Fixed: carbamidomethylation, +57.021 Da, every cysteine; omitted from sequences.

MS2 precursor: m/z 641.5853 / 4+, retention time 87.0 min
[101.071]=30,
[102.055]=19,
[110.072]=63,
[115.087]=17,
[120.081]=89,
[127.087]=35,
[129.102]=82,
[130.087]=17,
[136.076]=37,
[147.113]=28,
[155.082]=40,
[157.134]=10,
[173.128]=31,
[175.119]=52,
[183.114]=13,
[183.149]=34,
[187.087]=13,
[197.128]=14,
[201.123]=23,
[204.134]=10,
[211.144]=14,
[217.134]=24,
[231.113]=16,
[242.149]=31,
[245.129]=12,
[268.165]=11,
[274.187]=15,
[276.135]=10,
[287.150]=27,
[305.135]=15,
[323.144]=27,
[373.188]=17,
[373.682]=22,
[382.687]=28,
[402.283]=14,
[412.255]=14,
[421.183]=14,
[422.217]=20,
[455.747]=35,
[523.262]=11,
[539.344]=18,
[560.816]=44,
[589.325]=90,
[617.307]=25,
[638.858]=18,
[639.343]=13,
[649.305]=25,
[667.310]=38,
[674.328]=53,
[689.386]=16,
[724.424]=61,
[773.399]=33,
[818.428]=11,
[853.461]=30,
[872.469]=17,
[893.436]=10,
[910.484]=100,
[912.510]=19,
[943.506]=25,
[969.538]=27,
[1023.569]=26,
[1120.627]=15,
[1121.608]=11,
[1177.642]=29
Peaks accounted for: 175.119 = y1 +R, 274.187 = y2 +V, 402.283 = y3 +K, 539.344 = y4 +H, 204.134 = y5(3+) +A, 724.424 = y7 +GG, 242.149 = y7(3+), 853.461 = y8 +E, 910.484 = y9 +G, 455.747 = y9(2+), 1023.569 = y10 +L, 1120.627 = y11 +P, 560.816 = y11(2+), 1177.642 = y12 +G, 589.325 = y12(2+), 638.858 = y13(2+) +V, 689.386 = y14(2+) +T, 323.144 = b3 +GQH, 422.217 = b4 +V, 523.262 = b5 +T, 667.310 = b7 +GS, 382.687 = b8(2+) +P, 305.135 = b3-H2O, 649.305 = b7-H2O, 373.682 = b8-H2O(2+), 893.436 = b9-H2O, 818.428 = b16-H2O(2+), 127.087 = internal GP-CO, 155.082 = internal GP, 173.128 = internal VT-CO, 183.114 = internal VT-H2O, 183.149 = internal PL-CO, 201.123 = internal VT, 211.144 = internal PL, 217.134 = internal PF-CO, 245.129 = internal PF, 268.165 = internal GPL, 276.135 = internal FQ, 373.188 = internal PFQ, 101.071 = Q immonium, 102.055 = E immonium, 110.072 = H immonium, 120.081 = F immonium
First choice: GQHVTGSPFQFTVGPLGEGGAHKVR (confident, 99%)
Formula: C114H175N35O33
Intensity explained: 71%
Observed mass: 2562.312 Da
Residues whose order the peaks leave open: G1-H3, G6-S7, F9-F11

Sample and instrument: Species: Homo sapiens. Recorded for this sample: material: fibroblast cells; treatment: interleukin 1-beta; extract: nuclear protein fraction; method: data-dependent LC-MS/MS, Q Exactive, label-free. The protease here was trypsin. Fragmentation technique: HCD.